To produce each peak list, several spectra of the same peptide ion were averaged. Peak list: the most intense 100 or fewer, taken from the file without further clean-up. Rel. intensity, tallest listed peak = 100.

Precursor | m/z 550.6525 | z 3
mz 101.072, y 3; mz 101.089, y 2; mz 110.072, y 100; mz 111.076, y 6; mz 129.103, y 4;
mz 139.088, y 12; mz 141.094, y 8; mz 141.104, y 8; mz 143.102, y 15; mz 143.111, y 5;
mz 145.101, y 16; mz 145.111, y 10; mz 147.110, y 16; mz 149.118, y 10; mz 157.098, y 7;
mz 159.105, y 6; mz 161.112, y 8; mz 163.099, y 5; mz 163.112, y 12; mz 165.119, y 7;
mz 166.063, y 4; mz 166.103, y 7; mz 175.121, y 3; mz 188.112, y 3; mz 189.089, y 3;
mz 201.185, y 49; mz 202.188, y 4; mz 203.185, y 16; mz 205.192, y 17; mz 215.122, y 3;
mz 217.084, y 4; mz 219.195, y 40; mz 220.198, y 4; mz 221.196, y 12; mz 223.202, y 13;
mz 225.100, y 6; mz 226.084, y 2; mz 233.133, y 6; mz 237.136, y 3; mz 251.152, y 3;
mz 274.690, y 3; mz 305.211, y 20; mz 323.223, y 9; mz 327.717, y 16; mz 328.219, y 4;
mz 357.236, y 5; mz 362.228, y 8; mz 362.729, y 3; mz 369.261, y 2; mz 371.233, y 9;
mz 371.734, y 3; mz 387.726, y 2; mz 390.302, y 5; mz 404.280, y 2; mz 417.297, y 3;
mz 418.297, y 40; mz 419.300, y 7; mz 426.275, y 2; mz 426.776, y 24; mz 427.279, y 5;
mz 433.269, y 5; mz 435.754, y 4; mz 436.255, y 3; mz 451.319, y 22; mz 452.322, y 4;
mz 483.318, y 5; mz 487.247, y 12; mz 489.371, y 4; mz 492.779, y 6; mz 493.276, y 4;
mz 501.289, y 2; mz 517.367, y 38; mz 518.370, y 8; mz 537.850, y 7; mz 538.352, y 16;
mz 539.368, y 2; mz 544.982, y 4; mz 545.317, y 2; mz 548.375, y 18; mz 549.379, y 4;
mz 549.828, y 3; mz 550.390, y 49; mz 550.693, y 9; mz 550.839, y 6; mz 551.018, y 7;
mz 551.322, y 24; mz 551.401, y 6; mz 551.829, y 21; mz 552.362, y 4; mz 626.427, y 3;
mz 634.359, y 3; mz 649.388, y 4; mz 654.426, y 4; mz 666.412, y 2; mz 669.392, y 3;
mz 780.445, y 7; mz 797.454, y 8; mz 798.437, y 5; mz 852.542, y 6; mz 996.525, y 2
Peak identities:
mz,ion
451.319,y(1)
538.352,y(2)
666.412,y(3)
996.525,y(6)
418.297,b(1)
517.367,b(2)
654.426,b(3)
327.717,b(3) 2+
371.233,b(4) 2+
435.754,b(5) 2+
492.779,b(6) 2+
649.388,y(3)-NH3
362.228,b(4)-H2O 2+
390.302,a(1)
489.371,a(2)
626.427,a(3)
544.982,prec-NH3 3+
101.072,immonium Q
110.072,immonium H
305.211,whole tag
111.076,immonium H M+1
328.219,b(3) 2+ M+1
362.729,b(4)-H2O 2+ M+1
371.734,b(4) 2+ M+1
419.300,b(1) M+1
436.255,b(5) 2+ M+1
452.322,y(1) M+1
493.276,b(6) 2+ M+1
518.370,b(2) M+1
545.317,prec-NH3 3+ M+1
Sequence: [+304.2054]-IVHSENQSK[+304.2054] [0.99]
Mods: an iTRAQ 8-plex tag on the N-terminus and an iTRAQ 8-plex tag on K9 | Chemical formula: C57[13C]14H120N20[15N]2O22 | Theoretical neutral mass: 1648.9358 Da | Matched intensity: 36% | Bond coverage: 8 of 8 | Residues the ladder does not order: none

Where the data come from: The sample was taken from Escherichia coli. Spectra were acquired by HCD fragmentation.